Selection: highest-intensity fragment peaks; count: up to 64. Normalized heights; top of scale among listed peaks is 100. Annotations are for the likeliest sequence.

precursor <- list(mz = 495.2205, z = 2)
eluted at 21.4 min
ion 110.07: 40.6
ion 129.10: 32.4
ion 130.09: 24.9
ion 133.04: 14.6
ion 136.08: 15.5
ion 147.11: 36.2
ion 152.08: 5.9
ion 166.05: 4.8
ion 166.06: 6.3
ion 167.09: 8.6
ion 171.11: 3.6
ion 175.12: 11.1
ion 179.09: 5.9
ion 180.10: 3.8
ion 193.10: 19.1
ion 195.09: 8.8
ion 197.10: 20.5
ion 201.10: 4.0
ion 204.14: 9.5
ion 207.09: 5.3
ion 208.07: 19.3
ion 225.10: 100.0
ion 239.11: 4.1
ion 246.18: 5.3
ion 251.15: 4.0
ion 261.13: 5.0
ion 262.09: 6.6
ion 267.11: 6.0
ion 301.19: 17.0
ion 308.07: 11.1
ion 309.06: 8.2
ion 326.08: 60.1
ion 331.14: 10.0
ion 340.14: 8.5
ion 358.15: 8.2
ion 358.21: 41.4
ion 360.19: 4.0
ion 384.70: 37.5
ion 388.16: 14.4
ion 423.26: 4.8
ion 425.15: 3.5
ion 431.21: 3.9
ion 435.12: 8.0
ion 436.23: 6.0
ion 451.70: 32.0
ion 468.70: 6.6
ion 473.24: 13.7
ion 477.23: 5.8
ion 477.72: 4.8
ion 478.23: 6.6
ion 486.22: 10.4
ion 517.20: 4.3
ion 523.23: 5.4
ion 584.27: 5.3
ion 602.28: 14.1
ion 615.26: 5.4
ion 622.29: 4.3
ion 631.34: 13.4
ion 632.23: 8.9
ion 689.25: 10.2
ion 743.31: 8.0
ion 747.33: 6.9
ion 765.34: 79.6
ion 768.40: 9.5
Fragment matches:
ion	m/z
b2	225.10
y7	765.34
y4	358.21
imm. H	110.07
y1	147.11
y1-18	129.10
y8^2	451.70
y1-17	130.09
a2	197.10
y3	301.19
imm. Y	136.08
b3	388.16
y6	602.28
y5	473.24
precursor-18^2	486.22
b6	689.25
y2	204.14
b5	632.23
y7-18	747.33
y6-18	584.27
b2-18	207.09
b4	517.20
Call: SHYEDGPGK
Certainty: firm, 99%
Mods: none
Calculated mass: 988.4250 Da
Precursor mass error: +1.4 ppm
Intensity explained: 58%
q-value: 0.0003
Neutral mass: 988.426 Da

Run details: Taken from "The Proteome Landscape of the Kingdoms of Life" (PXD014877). The sample: organism: Gallus gallus; fraction: high-pH fraction 7. The protease used was trypsin. Spectra were acquired by HCD fragmentation; the instrument was Q Exactive.